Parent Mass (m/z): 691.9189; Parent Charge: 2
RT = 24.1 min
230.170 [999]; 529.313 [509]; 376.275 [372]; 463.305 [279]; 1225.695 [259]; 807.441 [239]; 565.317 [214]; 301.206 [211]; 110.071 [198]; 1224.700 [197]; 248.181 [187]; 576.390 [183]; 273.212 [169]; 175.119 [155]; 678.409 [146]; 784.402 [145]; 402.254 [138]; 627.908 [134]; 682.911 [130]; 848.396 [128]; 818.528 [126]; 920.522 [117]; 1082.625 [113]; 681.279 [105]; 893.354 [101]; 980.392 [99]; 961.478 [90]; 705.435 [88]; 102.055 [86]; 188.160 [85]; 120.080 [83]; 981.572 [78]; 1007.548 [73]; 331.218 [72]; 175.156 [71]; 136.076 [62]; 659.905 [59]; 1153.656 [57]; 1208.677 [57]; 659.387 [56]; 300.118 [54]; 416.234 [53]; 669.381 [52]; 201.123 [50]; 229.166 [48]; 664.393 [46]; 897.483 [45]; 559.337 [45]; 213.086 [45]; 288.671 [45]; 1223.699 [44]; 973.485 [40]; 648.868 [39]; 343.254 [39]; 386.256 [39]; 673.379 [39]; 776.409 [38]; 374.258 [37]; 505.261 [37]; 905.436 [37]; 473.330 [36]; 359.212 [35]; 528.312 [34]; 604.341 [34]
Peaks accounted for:
- E immonium, 102.06
- Y immonium, 136.08
- intact tag, 230.17
- a1, 273.21
- b1, 301.21
- a2, 374.26
- y1, 376.28
- b2, 402.25
- y2, 463.31
- b3, 565.32
- y3, 576.39
- b4, 678.41
- prec-H2O++, 682.91
- y4, 705.44
- b5, 807.44
- b6, 920.52
- y6, 981.57
- b7, 1007.55
- y7, 1082.63
Assignment: (tmt)-ATYLELSK(tmt)
Confidence: 0.99
Competing matches: none
Mods: a TMT 6/10/11-plex tag on the N-terminus and a TMT 6/10/11-plex tag on K8
Formula: C58[13C]8H109N11[15N]2O18
Calculated mass: 1381.8223 Da
Error: +0.7 ppm
Bond coverage: 7 of 7
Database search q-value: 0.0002
Taxon: Gallus gallus
Order taken from the database: none

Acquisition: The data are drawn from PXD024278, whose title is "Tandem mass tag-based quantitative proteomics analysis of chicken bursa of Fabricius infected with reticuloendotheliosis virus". The sample material stems from Gallus gallus. Sample conditions: strain: specific-pathogen-free chicken; material: bursa of Fabricius; fraction: 5. Digestion: trypsin. Fragment spectra were generated by HCD and measured on Q Exactive Plus.